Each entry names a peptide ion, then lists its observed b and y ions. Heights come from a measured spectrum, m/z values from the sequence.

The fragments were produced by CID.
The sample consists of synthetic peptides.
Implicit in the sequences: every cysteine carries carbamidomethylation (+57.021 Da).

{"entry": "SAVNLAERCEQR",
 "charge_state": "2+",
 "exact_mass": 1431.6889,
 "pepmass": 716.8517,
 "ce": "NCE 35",
 "ions": [[258.145, 86, "b3"], [303.178, 507, "y2"], [372.188, 120, "b4"], [421.230, 12, "b8^2"], [432.220, 86, "y3"], [439.201, 71, "y6^2"], [474.719, 65, "y7^2"], [485.272, 170, "b5"], [501.245, 42, "b9^2"], [531.261, 224, "y8^2"], [556.309, 76, "b6"], [565.767, 24, "b10^2"], [588.283, 178, "y9^2"], [592.251, 498, "y4"], [629.796, 122, "b11^2"], [637.817, 114, "y10^2"], [673.336, 182, "y11^2"], [685.352, 586, "b7"], [748.352, 285, "y5"], [841.453, 219, "b8"], [877.394, 48, "y6"], [948.432, 54, "y7"], [1001.483, 250, "b9"], [1061.516, 20, "y8"], [1130.526, 1000, "b10"], [1175.559, 21, "y9"], [1258.584, 622, "b11"], [1274.627, 4, "y10"]]}

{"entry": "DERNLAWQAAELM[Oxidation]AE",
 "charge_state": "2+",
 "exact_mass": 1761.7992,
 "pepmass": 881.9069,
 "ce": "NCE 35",
 "ions": [[245.077, 21, "b2"], [366.133, 52, "y3"], [401.178, 8, "b3"], [443.214, 35, "b7^2"], [479.217, 69, "y4"], [507.244, 3, "b8^2"], [515.221, 13, "b4"], [578.281, 27, "b10^2"], [608.260, 69, "y5"], [628.305, 61, "b5"], [679.297, 118, "y6"], [699.342, 200, "b6"], [699.344, 200, "b12^2"], [750.334, 393, "y7"], [759.872, 662, "y13^2"], [772.862, 413, "b13^2"], [808.380, 405, "b14^2"], [885.421, 87, "b7"], [1013.480, 136, "b8"], [1064.472, 148, "y9"], [1084.517, 120, "b9"], [1135.509, 46, "y10"], [1155.554, 173, "b10"], [1248.593, 10, "y11"], [1284.597, 157, "b11"], [1362.636, 9, "y12"], [1397.681, 103, "b12"], [1518.737, 1000, "y13"], [1544.716, 8, "b13"], [1615.753, 1, "b14"]]}

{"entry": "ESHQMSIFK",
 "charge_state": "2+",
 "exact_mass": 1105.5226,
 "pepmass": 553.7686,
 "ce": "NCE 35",
 "ions": [[217.082, 6, "b2"], [294.181, 105, "y2"], [307.124, 2, "b5^2"], [313.173, 4, "y5^2"], [354.141, 37, "b3"], [377.202, 3, "y6^2"], [407.182, 34, "b7^2"], [407.265, 34, "y3"], [445.731, 1000, "y7^2"], [480.716, 33, "b8^2"], [482.199, 73, "b4"], [489.247, 277, "y8^2"], [494.297, 131, "y4"], [613.240, 28, "b5"], [625.338, 168, "y5"], [700.272, 27, "b6"], [753.396, 258, "y6"], [813.356, 50, "b7"], [890.455, 41, "y7"], [960.424, 95, "b8"], [977.487, 10, "y8"]]}

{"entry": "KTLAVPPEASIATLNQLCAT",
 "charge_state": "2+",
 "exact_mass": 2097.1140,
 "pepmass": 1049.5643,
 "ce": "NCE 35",
 "ions": [[343.234, 6, "b3"], [351.133, 23, "y3"], [414.271, 30, "b4"], [464.217, 25, "y4"], [497.782, 9, "b10^2"], [513.340, 691, "b5"], [554.324, 5, "b11^2"], [592.276, 21, "y5"], [610.392, 19, "b6"], [640.366, 3, "b13^2"], [706.319, 65, "y6"], [707.445, 27, "b7"], [817.959, 16, "b16^2"], [819.403, 39, "y7"], [836.488, 66, "b8"], [874.501, 59, "b17^2"], [907.525, 87, "b9"], [920.451, 85, "y8"], [954.517, 69, "b18^2"], [991.488, 153, "y9"], [994.557, 83, "b10"], [1104.572, 39, "y10"], [1107.641, 164, "b11"], [1178.678, 180, "b12"], [1191.604, 46, "y11"], [1262.641, 32, "y12"], [1279.726, 72, "b13"], [1391.683, 6, "y13"], [1392.810, 196, "b14"], [1488.736, 27, "y14"], [1506.853, 53, "b15"], [1585.789, 1000, "y15"], [1634.911, 54, "b16"], [1684.857, 41, "y16"], [1747.995, 84, "b17"], [1755.895, 13, "y17"], [1868.979, 6, "y18"], [1908.026, 1, "b18"], [1970.026, 1, "y19"], [1979.063, 1, "b19"]]}

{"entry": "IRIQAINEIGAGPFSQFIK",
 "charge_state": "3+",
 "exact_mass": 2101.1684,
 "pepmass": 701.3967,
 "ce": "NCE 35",
 "ions": [[204.136, 1, "y3^2"], [256.171, 2, "b4^2"], [260.197, 34, "y2"], [268.166, 8, "y4^2"], [270.192, 20, "b2"], [348.232, 12, "b6^2"], [383.277, 19, "b3"], [385.216, 18, "y6^2"], [407.265, 75, "y3"], [433.742, 468, "y7^2"], [462.253, 340, "y8^2"], [469.775, 294, "b8^2"], [511.335, 73, "b4"], [526.282, 584, "y10^2"], [526.317, 584, "b9^2"], [535.324, 110, "y4"], [554.827, 168, "b10^2"], [582.372, 202, "b5"], [582.824, 202, "y11^2"], [590.346, 416, "b11^2"], [618.857, 554, "b12^2"], [622.356, 156, "y5"], [647.346, 55, "y12^2"], [667.383, 73, "b13^2"], [695.456, 100, "b6"], [740.917, 106, "b14^2"], [769.424, 72, "y6"], [784.433, 96, "b15^2"], [796.428, 39, "y15^2"], [809.499, 61, "b7"], [848.462, 170, "b16^2"], [860.457, 9, "y16^2"], [866.477, 1000, "y7"], [916.999, 20, "y17^2"], [921.997, 121, "b17^2"], [923.499, 883, "y8"], [938.542, 358, "b8"], [994.536, 204, "y9"], [1051.557, 919, "y10"], [1051.626, 919, "b9"], [1108.647, 86, "b10"], [1164.641, 37, "y11"], [1179.684, 95, "b11"], [1236.706, 152, "b12"], [1333.759, 1, "b13"], [1407.727, 7, "y13"]]}

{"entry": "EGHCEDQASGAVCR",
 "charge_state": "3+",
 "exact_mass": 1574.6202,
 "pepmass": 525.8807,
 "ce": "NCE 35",
 "ions": [[175.119, 10, "y1"], [187.071, 2, "b2"], [217.613, 23, "y3^2"], [253.131, 17, "y4^2"], [281.642, 47, "y5^2"], [307.105, 1, "b5^2"], [324.130, 9, "b3"], [325.158, 223, "y6^2"], [335.150, 168, "y2"], [360.677, 105, "y7^2"], [364.619, 43, "b6^2"], [424.706, 44, "y8^2"], [428.648, 187, "b7^2"], [434.218, 456, "y3"], [464.167, 819, "b8^2"], [482.219, 20, "y9^2"], [484.161, 35, "b4"], [505.255, 281, "y4"], [507.683, 504, "b9^2"], [536.193, 84, "b10^2"], [546.741, 3, "y10^2"], [562.277, 1000, "y5"], [571.712, 367, "b11^2"], [613.203, 31, "b5"], [621.246, 112, "b12^2"], [626.756, 16, "y11^2"], [649.309, 827, "y6"], [695.285, 7, "y12^2"], [701.262, 50, "b13^2"], [720.346, 211, "y7"], [728.230, 74, "b6"], [848.404, 7, "y8"], [856.289, 68, "b7"], [927.326, 146, "b8"], [963.431, 1, "y9"], [1014.358, 10, "b9"], [1071.380, 4, "b10"], [1142.417, 10, "b11"], [1241.485, 1, "b12"]]}

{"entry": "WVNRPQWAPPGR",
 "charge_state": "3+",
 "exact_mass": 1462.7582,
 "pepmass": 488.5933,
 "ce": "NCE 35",
 "ions": [[165.100, 1, "y3^2"], [175.119, 6, "y1"], [213.627, 44, "y4^2"], [232.140, 1, "y2"], [249.145, 6, "y5^2"], [278.653, 3, "b4^2"], [286.155, 63, "b2"], [327.180, 3, "b5^2"], [329.193, 25, "y3"], [342.185, 5, "y6^2"], [400.198, 6, "b3"], [406.214, 1, "y7^2"], [426.246, 288, "y4"], [454.741, 25, "y8^2"], [484.248, 1, "b7^2"], [497.283, 59, "y5"], [519.767, 270, "b8^2"], [532.791, 46, "y9^2"], [556.299, 14, "b4"], [568.293, 7, "b9^2"], [589.812, 1000, "y10^2"], [616.820, 2, "b10^2"], [645.331, 5, "b11^2"], [653.352, 2, "b5"], [683.362, 23, "y6"], [781.410, 11, "b6"], [811.421, 1, "y7"], [908.474, 2, "y8"], [967.490, 2, "b7"], [1038.527, 5, "b8"], [1064.575, 1, "y9"], [1135.580, 1, "b9"]]}

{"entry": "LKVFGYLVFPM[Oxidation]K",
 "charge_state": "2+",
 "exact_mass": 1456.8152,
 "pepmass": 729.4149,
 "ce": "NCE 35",
 "ions": [[242.186, 207, "b2"], [294.148, 67, "y2"], [341.255, 218, "b3"], [391.201, 514, "y3"], [411.250, 17, "b7^2"], [457.246, 24, "y7^2"], [488.323, 290, "b4"], [534.318, 44, "b9^2"], [538.269, 812, "y4"], [545.345, 155, "b5"], [559.291, 58, "y9^2"], [637.338, 216, "y5"], [656.362, 131, "b11^2"], [672.873, 285, "y11^2"], [708.408, 648, "b6"], [750.422, 625, "y6"], [821.492, 251, "b7"], [913.485, 223, "y7"], [920.560, 793, "b8"], [970.507, 629, "y8"], [1067.629, 718, "b9"], [1117.575, 914, "y9"], [1164.682, 38, "b10"], [1216.643, 1000, "y10"], [1311.717, 115, "b11"], [1344.738, 2, "y11"]]}

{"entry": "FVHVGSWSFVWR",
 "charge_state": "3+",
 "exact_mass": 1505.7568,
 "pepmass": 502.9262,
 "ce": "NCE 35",
 "ions": [[175.119, 154, "y1"], [181.103, 12, "y2^2"], [192.605, 2, "b3^2"], [230.637, 46, "y3^2"], [242.139, 25, "b4^2"], [247.144, 47, "b2"], [304.171, 167, "y4^2"], [314.166, 32, "b6^2"], [347.687, 171, "y5^2"], [361.198, 362, "y2"], [384.203, 111, "b3"], [407.206, 333, "b7^2"], [450.722, 217, "b8^2"], [460.267, 602, "y3"], [483.271, 61, "b4"], [484.243, 1000, "y7^2"], [524.256, 227, "b9^2"], [562.288, 35, "y9^2"], [573.790, 218, "b10^2"], [607.335, 689, "y4"], [627.325, 392, "b6"], [630.817, 88, "y10^2"], [666.830, 83, "b11^2"], [680.352, 359, "y11^2"], [694.367, 193, "y5"], [813.404, 111, "b7"], [880.446, 3, "y6"], [900.436, 108, "b8"], [1047.505, 30, "b9"], [1146.573, 3, "b10"]]}